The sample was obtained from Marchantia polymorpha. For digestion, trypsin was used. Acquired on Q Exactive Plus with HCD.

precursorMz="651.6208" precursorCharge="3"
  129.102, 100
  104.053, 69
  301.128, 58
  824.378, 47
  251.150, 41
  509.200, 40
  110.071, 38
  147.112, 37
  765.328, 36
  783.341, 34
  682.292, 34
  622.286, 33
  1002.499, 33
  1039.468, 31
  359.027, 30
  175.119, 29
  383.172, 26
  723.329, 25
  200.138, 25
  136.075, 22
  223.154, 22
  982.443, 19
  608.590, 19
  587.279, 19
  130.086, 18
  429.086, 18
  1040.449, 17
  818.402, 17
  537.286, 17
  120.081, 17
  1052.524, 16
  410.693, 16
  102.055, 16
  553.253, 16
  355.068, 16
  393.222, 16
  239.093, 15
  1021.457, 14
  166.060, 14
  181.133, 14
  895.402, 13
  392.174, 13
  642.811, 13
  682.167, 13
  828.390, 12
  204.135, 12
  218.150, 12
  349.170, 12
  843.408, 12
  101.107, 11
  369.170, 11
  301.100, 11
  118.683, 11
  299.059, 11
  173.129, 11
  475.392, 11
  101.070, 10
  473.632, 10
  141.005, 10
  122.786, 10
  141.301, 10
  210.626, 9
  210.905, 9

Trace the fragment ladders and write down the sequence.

Since the precursor at m/z 651.6208 has charge 3+, its neutral mass is 1951.841 Da.

y series, read from the C-terminus, starting from water plus a proton (19.018):
y1 147.112: +128.094 = K
y3 349.170: +202.058 = possibly A + M, or D + S (order not shown)
y4 509.200: +160.030 = C(+57.02)
y5 622.286: +113.086 = L/I
y6 723.329: +101.043 = T
y7 824.378: +101.049 = T
y9 982.443: +158.065 = possibly A + S, or G + T (order not shown)
y10 1039.468: +57.025 = G
MH+ exceeds the last y ion by 913.38, corresponding to unidentified residues

b series, reading in from the N-terminus, initial value a proton (1.007):
b2 251.150: +250.143 = possibly H + L/I (order not shown)
b4 393.222: +142.072 = possibly A + A
b5 553.253: +160.031 = C(+57.02)
b6 682.292: +129.039 = E
b7 783.341: +101.049 = T

Given the precursor mass, the b ion at 783.341 and the y ion at 1039.468 break bonds that are 131.05 apart: M

These singly charged ions give only part of the sequence: <250.143><142.072>C(cam)ETMG<158.065>TTLC(cam)<202.058>K. L = Leu or Ile.

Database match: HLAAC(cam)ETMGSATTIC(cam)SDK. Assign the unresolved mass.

HL accounts for the 250.143 gap (calc. 250.143).
AA accounts for the 142.072 gap (calc. 142.074).
SA accounts for the 158.065 gap (calc. 158.069).
SD accounts for the 202.058 gap (calc. 202.059).
The whole peptide comes to 1951.844 Da, against 1951.841 measured.

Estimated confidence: confident
Identified fragments: immonium K 101.107 | immonium E 102.055 | immonium M 104.053 | immonium H 110.071 | y1-18 129.102 | y1-17 130.086 | y1 147.112 | a2 223.154 | b2 251.150 | y3 349.170 | b7-18(2+) 383.172 | b7(2+) 392.174 | b4 393.222 | y4 509.200 | b5 553.253 | y5 622.286 | b6 682.292 | y6 723.329 | b7-18 765.328 | b7 783.341 | y7 824.378 | y9 982.443 | y10-18 1021.457 | y10 1039.468